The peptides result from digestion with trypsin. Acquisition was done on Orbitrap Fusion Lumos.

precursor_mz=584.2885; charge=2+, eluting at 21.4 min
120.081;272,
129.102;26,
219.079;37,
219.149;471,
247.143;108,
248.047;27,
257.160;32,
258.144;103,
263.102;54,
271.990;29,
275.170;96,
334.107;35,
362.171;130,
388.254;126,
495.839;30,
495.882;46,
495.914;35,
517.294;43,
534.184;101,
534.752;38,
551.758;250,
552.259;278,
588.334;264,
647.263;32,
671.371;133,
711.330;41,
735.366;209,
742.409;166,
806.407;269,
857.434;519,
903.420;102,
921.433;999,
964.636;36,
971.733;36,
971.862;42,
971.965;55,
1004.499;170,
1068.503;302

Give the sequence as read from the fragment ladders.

Neutral mass 1166.562 Da (precursor m/z 584.2885, 2+).

y ions: C-terminus first, starting mass water plus a proton (19.018):
y2 275.170: +256.152 = possibly K + Q
y3 388.254: +113.084 = L/I
y4 517.294: +129.040 = E
y5 588.334: +71.040 = A
y6 735.366: +147.032 = M(+15.99)
y7 806.407: +71.041 = A
y8 921.433: +115.026 = D
y9 1068.503: +147.070 = F
Subtracting the last y ion from MH+: 99.07 = V

b series from the N-terminal end, starting value H+ (1.007):
b2 247.143: +246.136 = possibly F + V
b3 362.171: +115.028 = D

Together the steps give VFDAM(ox)AEL<256.152>, with each open stretch written as its mass. Leu and Ile weigh the same, so both are written L.

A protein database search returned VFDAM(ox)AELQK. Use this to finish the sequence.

256.152 = QK (calculated 256.154)
Its calculated mass is 1166.564 Da, and the precursor gives 1166.562.

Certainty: confident, 99%
Explained peaks: [(120.081, "immonium F"), (129.102, "y1-H2O"), (219.079, "int. AM(ox)"), (219.149, "a2"), (247.143, "b2"), (257.160, "y2-H2O"), (258.144, "y2-NH3"), (263.102, "int. FD"), (275.170, "y2"), (334.107, "int. DAM(ox)"), (362.171, "b3"), (388.254, "y3"), (517.294, "y4"), (534.752, "y9^2"), (588.334, "y5"), (671.371, "y6-CH4SO"), (735.366, "y6"), (742.409, "y7-CH4SO"), (806.407, "y7"), (857.434, "y8-CH4SO"), (903.420, "y8-H2O"), (921.433, "y8"), (1004.499, "y9-CH4SO"), (1068.503, "y9")]